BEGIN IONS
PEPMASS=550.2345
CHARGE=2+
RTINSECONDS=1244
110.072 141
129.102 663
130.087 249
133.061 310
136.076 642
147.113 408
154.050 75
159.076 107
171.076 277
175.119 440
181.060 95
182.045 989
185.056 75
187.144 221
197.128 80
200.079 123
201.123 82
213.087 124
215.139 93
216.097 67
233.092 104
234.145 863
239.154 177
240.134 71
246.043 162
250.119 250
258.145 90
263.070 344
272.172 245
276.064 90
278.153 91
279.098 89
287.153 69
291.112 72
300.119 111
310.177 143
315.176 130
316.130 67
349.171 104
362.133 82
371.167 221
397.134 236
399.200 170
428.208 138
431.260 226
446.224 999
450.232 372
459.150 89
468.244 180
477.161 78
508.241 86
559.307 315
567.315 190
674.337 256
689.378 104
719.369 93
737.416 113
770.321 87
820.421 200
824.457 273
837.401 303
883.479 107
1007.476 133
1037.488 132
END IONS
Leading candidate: DM(ox)YDLPDSK - 99%
PTMs: oxidation on M2
Cleavages seen: 7 of 8
Neutral mass: 1098.454 Da
Order not fixed by the main ion series: D1-M2
What each peak is:
* 147.113 = y_1+
* 234.145 = y_2+
* 349.171 = y_3+
* 446.224 = y_4+
* 559.307 = y_5+
* 674.337 = y_6+
* 837.401 = y_7+
* 263.070 = b_2+
* 129.102 = y_1-H2O+
* 130.087 = y_1-NH3+
* 362.133 = b_3-CH4SO+
* 477.161 = b_4-CH4SO+
* 300.119 = int PDS
* 136.076 = imm(Y)

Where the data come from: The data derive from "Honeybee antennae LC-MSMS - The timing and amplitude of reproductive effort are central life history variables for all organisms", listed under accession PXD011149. The material is from Apis mellifera. The sample was digested using trypsin. The peptides were measured on Q Exactive.